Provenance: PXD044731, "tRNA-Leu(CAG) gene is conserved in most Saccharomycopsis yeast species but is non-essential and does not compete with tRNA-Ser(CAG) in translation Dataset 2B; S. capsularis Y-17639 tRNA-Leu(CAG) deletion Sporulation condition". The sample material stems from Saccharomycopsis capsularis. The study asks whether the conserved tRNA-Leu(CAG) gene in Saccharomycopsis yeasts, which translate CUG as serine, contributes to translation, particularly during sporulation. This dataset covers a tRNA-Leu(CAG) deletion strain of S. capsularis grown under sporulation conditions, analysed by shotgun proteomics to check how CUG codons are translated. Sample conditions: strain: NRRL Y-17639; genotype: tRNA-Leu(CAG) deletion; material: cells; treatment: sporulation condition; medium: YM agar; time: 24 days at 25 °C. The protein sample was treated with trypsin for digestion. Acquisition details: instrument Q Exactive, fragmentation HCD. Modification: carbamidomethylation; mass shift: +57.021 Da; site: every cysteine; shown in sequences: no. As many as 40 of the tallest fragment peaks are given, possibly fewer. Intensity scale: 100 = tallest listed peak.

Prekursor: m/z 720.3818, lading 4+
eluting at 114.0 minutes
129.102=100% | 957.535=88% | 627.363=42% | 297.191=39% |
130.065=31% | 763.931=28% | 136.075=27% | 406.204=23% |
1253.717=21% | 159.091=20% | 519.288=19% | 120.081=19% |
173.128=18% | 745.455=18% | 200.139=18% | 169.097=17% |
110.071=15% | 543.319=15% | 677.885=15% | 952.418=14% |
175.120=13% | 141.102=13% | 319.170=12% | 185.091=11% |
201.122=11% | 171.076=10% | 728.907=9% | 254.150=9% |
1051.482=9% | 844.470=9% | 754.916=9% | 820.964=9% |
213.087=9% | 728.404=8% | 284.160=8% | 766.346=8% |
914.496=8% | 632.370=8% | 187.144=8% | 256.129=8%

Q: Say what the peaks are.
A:
175.12  y1
319.17  y3
406.20  y4
519.29  y5
632.37  y6
745.46  y7
957.54  y9
543.32  y10(2+)
1253.72  y12
627.36  y12(2+)
677.89  y13(2+)
728.40  y14(2+)
763.93  y15(2+)
766.35  b8
952.42  b9
1051.48  b10
754.92  y15-H2O(2+)
254.15  b3-H2O
141.10  int(PA-CO)
169.10  int(PA)
173.13  int(VT-CO)
185.09  int(PD-CO)
200.14  int(AK)
201.12  int(VT)
213.09  int(PD)
297.19  int(PAK)
110.07  imm(H)
159.09  imm(W)
728.91  y14(2+) isotope

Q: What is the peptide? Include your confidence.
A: GTLEGHNGWVTSLATTPAKPDLLLSGSR (very strong)

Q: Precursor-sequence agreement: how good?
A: The m/z calculates to 720.3819, so the error is -0.1 ppm.

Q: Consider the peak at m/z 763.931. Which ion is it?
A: Identity of m/z 763.931: y15(2+) - the last 15 residues (ATTPAKPDLLLSGSR), charge 2+.

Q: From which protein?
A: Small ribosomal subunit protein RACK1 (DASC09_035280, A0AAV5QN41, Saccharomycopsis crataegensis), residues 11 to 38.